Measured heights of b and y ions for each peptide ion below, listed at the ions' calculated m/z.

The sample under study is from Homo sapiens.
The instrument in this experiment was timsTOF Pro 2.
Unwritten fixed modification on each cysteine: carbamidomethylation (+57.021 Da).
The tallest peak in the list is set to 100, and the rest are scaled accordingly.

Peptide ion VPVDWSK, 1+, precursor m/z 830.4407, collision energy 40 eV
mz 234.145 intens 62.1 (y2) / mz 411.224 intens 12.6 (b4) / mz 420.224 intens 100.0 (y3) / mz 535.251 intens 82.8 (y4) /
mz 597.303 intens 44.8 (b5) / mz 634.320 intens 48.3 (y5) / mz 684.335 intens 47.1 (b6) / mz 731.372 intens 70.1 (y6)

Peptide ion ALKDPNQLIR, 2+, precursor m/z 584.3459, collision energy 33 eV
mz 288.203 intens 45.1 (y2) / mz 428.250 intens 53.5 (b4) / mz 643.389 intens 9.4 (y5) / mz 740.441 intens 100.0 (y6) /
mz 855.468 intens 10.3 (y7) / mz 983.563 intens 16.0 (y8) / mz 1096.647 intens 11.3 (y9)

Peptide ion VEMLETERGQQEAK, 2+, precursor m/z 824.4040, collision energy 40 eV
mz 218.150 intens 100.0 (y2) / mz 347.193 intens 71.6 (y3) / mz 360.159 intens 16.2 (b3) / mz 475.251 intens 75.7 (y4) /
mz 602.285 intens 35.1 (b5) / mz 660.331 intens 43.2 (y6) / mz 816.432 intens 29.7 (y7) / mz 988.477 intens 16.2 (b8) /
mz 1046.522 intens 62.2 (y9) / mz 1175.565 intens 60.8 (y10) / mz 1288.649 intens 13.5 (y11) / mz 1430.658 intens 36.5 (b12)

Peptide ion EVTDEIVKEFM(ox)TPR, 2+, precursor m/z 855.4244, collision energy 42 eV
mz 574.235 intens 12.9 (b5) / mz 667.323 intens 43.0 (y5) / mz 687.320 intens 24.7 (b6) / mz 924.461 intens 100.0 (y7) /
mz 1380.683 intens 46.2 (y11)

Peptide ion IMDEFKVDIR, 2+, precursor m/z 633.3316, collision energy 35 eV
mz 245.132 intens 100.0 (b2) / mz 288.203 intens 67.0 (y2) / mz 360.159 intens 72.5 (b3) / mz 502.298 intens 36.3 (y4) /
mz 630.393 intens 49.4 (y5) / mz 636.270 intens 78.0 (b5) / mz 777.462 intens 57.1 (y6) / mz 906.504 intens 26.4 (y7) /
mz 978.460 intens 51.7 (b8) / mz 1021.531 intens 49.4 (y8)

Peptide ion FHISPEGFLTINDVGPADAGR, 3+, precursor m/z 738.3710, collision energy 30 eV
mz 285.135 intens 11.1 (b2) / mz 293.651 intens 10.7 (y6(2+)) / mz 303.178 intens 6.0 (y3) / mz 322.162 intens 16.5 (y7(2+)) /
mz 371.696 intens 30.3 (y8(2+)) / mz 398.219 intens 2.5 (b3) / mz 418.204 intens 9.8 (y4) / mz 458.222 intens 7.6 (b8(2+)) /
mz 485.251 intens 8.2 (b4) / mz 486.231 intens 2.2 (y10(2+)) / mz 489.242 intens 11.1 (y5) / mz 514.764 intens 21.2 (b9(2+)) /
mz 542.773 intens 6.7 (y11(2+)) / mz 565.287 intens 31.0 (b10(2+)) / mz 586.294 intens 37.4 (y6) / mz 593.297 intens 2.5 (y12(2+)) /
mz 621.830 intens 11.1 (b11(2+)) / mz 643.316 intens 100.0 (y7) / mz 649.839 intens 10.7 (y13(2+)) / mz 678.851 intens 16.7 (b12(2+)) /
mz 711.346 intens 9.4 (b6) / mz 736.364 intens 13.4 (b13(2+)) / mz 742.384 intens 17.6 (y8) / mz 768.367 intens 14.0 (b7) /
mz 785.899 intens 8.9 (b14(2+)) / mz 814.409 intens 2.5 (b15(2+)) / mz 857.411 intens 11.1 (y9) / mz 864.931 intens 8.0 (y17(2+)) /
mz 915.436 intens 19.6 (b8) / mz 955.968 intens 19.8 (b18(2+)) / mz 971.454 intens 30.1 (y10) / mz 991.486 intens 10.7 (b19(2+)) /
mz 1028.520 intens 13.1 (b9) / mz 1084.538 intens 11.4 (y11) / mz 1129.568 intens 8.9 (b10) / mz 1185.586 intens 12.5 (y12) /
mz 1242.652 intens 11.8 (b11) / mz 1356.695 intens 7.8 (b12) / mz 1471.722 intens 10.0 (b13) / mz 1570.790 intens 5.1 (b14)

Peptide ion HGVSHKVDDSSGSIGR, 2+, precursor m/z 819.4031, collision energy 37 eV
mz 489.278 intens 100.0 (y5) / mz 646.342 intens 58.3 (b6) / mz 663.342 intens 51.7 (y7) / mz 778.369 intens 18.3 (y8) /
mz 975.464 intens 40.0 (b9) / mz 992.464 intens 36.7 (y10) / mz 1344.650 intens 18.3 (y13)

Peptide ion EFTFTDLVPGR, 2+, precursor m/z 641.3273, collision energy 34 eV
mz 232.140 intens 37.3 (y2) / mz 277.118 intens 44.0 (b2) / mz 329.193 intens 88.0 (y3) / mz 378.166 intens 100.0 (b3) /
mz 428.262 intens 37.3 (y4) / mz 541.346 intens 56.0 (y5) / mz 626.282 intens 60.0 (b5) / mz 656.373 intens 32.0 (y6) /
mz 757.420 intens 50.7 (y7) / mz 904.489 intens 48.0 (y8) / mz 1005.536 intens 29.3 (y9)

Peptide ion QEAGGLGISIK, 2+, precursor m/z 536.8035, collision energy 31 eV
mz 258.108 intens 19.7 (b2) / mz 260.197 intens 35.0 (y2) / mz 347.229 intens 100.0 (y3) / mz 460.313 intens 19.7 (y4) /
mz 517.334 intens 46.0 (y5) / mz 630.419 intens 20.4 (y6) / mz 687.440 intens 51.1 (y7) / mz 744.461 intens 43.1 (y8) /
mz 815.499 intens 45.3 (y9) / mz 944.541 intens 20.4 (y10)

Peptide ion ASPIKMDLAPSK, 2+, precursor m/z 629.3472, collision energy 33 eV
mz 331.198 intens 100.0 (y3) / mz 402.235 intens 78.9 (y4) / mz 497.308 intens 32.4 (b5) / mz 515.319 intens 69.0 (y5) /
mz 628.349 intens 69.0 (b6) / mz 630.346 intens 59.1 (y6) / mz 761.386 intens 63.4 (y7) / mz 856.460 intens 49.3 (b8) /
mz 889.481 intens 47.9 (y8) / mz 927.497 intens 74.7 (b9) / mz 1002.565 intens 63.4 (y9) / mz 1099.618 intens 71.8 (y10)

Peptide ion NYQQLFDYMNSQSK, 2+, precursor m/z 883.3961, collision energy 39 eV
mz 406.172 intens 46.3 (b3) / mz 449.235 intens 53.7 (y4) / mz 534.231 intens 100.0 (b4) / mz 563.278 intens 22.1 (y5) /
mz 647.315 intens 63.1 (b5) / mz 794.383 intens 12.6 (b6) / mz 909.410 intens 11.6 (b7) / mz 972.409 intens 16.8 (y8) /
mz 1072.473 intens 29.5 (b8) / mz 1119.478 intens 11.6 (y9) / mz 1232.562 intens 51.6 (y10) / mz 1360.620 intens 40.0 (y11)

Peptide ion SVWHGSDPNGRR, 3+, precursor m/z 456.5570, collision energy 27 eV
mz 300.172 intens 100.0 (y5(2+)) / mz 429.712 intens 69.5 (y8(2+)) / mz 498.242 intens 65.9 (y9(2+)) / mz 502.284 intens 73.2 (y4) /
mz 591.282 intens 12.2 (y10(2+)) / mz 599.337 intens 67.1 (y5) / mz 769.326 intens 25.6 (b7)

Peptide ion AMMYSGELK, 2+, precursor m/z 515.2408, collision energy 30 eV
mz 260.197 intens 99.2 (y2) / mz 389.239 intens 54.9 (y3) / mz 446.261 intens 40.2 (y4) / mz 533.293 intens 60.6 (y5) /
mz 696.356 intens 50.8 (y6) / mz 827.397 intens 100.0 (y7)

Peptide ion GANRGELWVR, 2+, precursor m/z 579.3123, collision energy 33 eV
mz 274.187 intens 35.0 (y2) / mz 399.210 intens 20.0 (b4) / mz 460.267 intens 81.7 (y3) / mz 573.351 intens 91.7 (y4) /
mz 585.274 intens 85.0 (b6) / mz 698.358 intens 60.0 (b7) / mz 702.393 intens 18.3 (y5) / mz 759.415 intens 96.7 (y6) /
mz 884.437 intens 33.3 (b8) / mz 983.506 intens 100.0 (b9) / mz 1029.559 intens 18.3 (y8)